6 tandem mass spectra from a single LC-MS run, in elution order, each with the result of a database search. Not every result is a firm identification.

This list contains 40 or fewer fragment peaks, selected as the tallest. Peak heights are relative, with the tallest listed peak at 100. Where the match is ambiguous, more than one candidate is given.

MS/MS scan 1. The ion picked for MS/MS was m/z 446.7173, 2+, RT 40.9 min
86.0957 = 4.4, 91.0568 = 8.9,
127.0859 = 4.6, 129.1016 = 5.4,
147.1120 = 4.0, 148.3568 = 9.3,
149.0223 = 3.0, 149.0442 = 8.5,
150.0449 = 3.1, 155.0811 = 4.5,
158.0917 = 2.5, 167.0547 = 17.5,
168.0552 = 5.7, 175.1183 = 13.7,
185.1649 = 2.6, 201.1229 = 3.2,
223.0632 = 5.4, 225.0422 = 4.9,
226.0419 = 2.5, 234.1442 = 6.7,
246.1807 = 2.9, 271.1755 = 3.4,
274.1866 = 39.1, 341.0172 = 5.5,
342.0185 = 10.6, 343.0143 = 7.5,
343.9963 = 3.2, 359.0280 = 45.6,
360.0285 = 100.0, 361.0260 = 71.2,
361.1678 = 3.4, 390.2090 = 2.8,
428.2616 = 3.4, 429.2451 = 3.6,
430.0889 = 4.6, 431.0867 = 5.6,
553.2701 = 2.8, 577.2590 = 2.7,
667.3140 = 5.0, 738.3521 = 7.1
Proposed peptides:
- GPANYSQR (90%)
Modified residues: none
Precursor neutral mass: 891.420 Da
Fragment annotation: [(127.0859, "a2"), (155.0811, "b2"), (158.0917, "y1-NH3"), (175.1183, "y1"), (361.1678, "y6-NH3^2"), (390.2090, "y3"), (553.2701, "y4"), (667.3140, "y5"), (738.3521, "y6")]

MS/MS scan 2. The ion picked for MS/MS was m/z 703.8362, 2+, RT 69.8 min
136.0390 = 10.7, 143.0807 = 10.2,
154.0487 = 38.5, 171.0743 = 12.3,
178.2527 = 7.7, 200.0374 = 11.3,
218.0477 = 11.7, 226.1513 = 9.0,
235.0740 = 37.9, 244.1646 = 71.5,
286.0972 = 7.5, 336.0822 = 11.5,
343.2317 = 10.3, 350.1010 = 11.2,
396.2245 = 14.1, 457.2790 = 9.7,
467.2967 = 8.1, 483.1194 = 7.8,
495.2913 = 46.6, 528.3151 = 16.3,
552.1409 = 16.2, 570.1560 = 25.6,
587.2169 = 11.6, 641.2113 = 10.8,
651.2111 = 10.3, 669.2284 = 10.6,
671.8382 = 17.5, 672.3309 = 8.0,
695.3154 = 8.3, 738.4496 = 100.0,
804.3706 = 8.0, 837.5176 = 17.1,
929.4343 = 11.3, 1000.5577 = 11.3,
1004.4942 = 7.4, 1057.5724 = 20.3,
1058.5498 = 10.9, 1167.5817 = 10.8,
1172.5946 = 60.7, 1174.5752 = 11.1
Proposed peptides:
- SM[Oxidation]NVPIDMNEIK (60%)
- anything else (40%)
Precursor neutral mass: 1405.658 Da
Fragment annotation: [(235.0740, "b2"), (671.8382, "p-CH4SO^2"), (695.3154, "p-NH3^2"), (1058.5498, "y9"), (1172.5946, "y10")]

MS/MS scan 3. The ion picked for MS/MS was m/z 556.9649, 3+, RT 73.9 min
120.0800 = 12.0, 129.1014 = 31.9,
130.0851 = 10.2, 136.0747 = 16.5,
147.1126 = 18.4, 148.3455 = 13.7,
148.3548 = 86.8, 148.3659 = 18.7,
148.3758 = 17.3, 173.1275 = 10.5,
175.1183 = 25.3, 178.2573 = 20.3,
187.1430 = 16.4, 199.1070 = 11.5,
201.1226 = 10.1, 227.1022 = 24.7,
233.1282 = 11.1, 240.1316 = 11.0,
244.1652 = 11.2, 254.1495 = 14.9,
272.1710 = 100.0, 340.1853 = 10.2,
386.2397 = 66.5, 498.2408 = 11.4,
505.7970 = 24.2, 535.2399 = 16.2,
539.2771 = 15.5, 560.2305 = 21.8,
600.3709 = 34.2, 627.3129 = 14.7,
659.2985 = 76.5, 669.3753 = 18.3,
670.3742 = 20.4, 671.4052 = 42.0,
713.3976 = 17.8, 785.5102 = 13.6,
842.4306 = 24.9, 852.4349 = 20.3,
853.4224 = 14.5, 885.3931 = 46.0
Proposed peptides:
- KNDSDVPELATIPAAK (90%)
Modified residues: none
Precursor neutral mass: 1667.873 Da
Fragment annotation: [(129.1014, "y1-H2O"), (130.0851, "y1-NH3"), (147.1126, "y1"), (201.1226, "y2-NH3"), (240.1316, "int PAA"), (340.1853, "int PEL"), (386.2397, "y4"), (505.7970, "y10^2"), (560.2305, "b5"), (600.3709, "y6"), (659.2985, "b6"), (671.4052, "y7"), (885.3931, "b8")]

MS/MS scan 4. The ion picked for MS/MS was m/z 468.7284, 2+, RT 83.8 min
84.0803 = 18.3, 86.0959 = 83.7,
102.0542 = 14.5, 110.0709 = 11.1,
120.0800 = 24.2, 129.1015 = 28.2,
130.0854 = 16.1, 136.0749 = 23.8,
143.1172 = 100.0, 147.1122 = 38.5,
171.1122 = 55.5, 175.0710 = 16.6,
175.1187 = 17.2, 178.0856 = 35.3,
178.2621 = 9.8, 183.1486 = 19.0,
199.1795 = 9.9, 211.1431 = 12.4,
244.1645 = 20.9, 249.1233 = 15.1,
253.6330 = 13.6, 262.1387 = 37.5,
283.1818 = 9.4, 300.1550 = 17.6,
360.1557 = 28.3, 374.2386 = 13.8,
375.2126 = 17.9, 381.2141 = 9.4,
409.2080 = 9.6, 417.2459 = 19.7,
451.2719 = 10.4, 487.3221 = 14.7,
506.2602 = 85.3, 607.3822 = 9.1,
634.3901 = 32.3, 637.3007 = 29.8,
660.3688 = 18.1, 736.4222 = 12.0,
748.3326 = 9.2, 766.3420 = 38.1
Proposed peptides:
- GLEMPFDK (99%)
Modified residues: none
Precursor neutral mass: 935.442 Da
Fragment annotation: [(84.0803, "imm(K-NH3)"), (86.0959, "imm(L/I)"), (102.0542, "imm(E)"), (120.0800, "imm(F)"), (129.1015, "y1-H2O"), (130.0854, "y1-NH3"), (143.1172, "a2"), (147.1122, "y1"), (171.1122, "b2"), (253.6330, "y4^2"), (262.1387, "y2"), (300.1550, "b3"), (360.1557, "int PFD"), (409.2080, "y3"), (506.2602, "y4"), (637.3007, "y5"), (748.3326, "y6-H2O"), (766.3420, "y6")]

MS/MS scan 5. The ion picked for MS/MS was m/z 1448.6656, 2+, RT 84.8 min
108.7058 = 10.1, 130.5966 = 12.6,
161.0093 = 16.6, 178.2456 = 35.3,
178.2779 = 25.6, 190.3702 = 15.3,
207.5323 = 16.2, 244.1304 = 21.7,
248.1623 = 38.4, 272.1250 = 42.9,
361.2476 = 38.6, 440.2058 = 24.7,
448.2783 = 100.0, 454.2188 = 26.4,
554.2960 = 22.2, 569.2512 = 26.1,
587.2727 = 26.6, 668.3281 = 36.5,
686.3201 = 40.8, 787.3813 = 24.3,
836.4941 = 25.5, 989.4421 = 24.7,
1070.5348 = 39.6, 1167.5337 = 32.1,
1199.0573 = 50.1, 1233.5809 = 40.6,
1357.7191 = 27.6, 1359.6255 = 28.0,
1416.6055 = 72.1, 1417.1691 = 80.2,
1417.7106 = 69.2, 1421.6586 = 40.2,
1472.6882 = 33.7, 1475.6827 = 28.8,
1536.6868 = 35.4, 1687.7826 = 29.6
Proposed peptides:
- DGVLDSVTDQDSKDSTYSM[Oxidation]SSTLSLTK (90%)
Modified residues: oxidation on M19
Precursor neutral mass: 2895.317 Da
Fragment annotation: [(244.1304, "a3"), (248.1623, "y2"), (272.1250, "b3"), (361.2476, "y3"), (448.2783, "y4"), (569.2512, "b6-H2O"), (587.2727, "b6"), (668.3281, "b7-H2O"), (787.3813, "b8"), (989.4421, "y18-NH3^2"), (1070.5348, "y10"), (1199.0573, "y22^2"), (1233.5809, "y11"), (1421.6586, "y13"), (1536.6868, "y14")]

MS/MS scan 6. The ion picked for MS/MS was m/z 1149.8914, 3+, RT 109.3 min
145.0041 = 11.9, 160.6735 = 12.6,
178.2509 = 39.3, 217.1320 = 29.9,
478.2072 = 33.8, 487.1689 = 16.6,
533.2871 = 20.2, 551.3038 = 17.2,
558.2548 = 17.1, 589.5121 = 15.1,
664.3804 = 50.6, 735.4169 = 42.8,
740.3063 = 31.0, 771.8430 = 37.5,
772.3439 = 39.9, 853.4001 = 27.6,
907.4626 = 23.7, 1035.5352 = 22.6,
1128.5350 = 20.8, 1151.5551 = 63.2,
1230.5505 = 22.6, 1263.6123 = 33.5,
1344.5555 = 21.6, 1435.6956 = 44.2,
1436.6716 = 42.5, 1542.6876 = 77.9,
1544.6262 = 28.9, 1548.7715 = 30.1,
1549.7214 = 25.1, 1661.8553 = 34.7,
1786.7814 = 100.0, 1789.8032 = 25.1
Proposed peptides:
- HINSVLAGDQDIGDLLPFPTDTFQLFDEC[+71.0371]R (90%)
Precursor neutral mass: 3446.652 Da
Fragment annotation: [(478.2072, "y3"), (533.2871, "b5-H2O"), (551.3038, "b5"), (558.2548, "int PFPTD"), (664.3804, "b6"), (735.4169, "b7"), (740.3063, "y5"), (771.8430, "y12^2"), (772.3439, "y12^2 M+1"), (853.4001, "y6"), (907.4626, "b9"), (1035.5352, "b10"), (1128.5350, "y8"), (1151.5551, "b22-H2O^2"), (1263.6123, "b12"), (1435.6956, "b14"), (1542.6876, "y12"), (1548.7715, "b15"), (1661.8553, "b16"), (1786.7814, "y14")]

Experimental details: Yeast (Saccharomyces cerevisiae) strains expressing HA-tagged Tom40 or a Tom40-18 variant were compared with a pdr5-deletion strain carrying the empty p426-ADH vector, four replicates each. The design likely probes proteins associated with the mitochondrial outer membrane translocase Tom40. Digestion: trypsin. Fragmentation technique: HCD.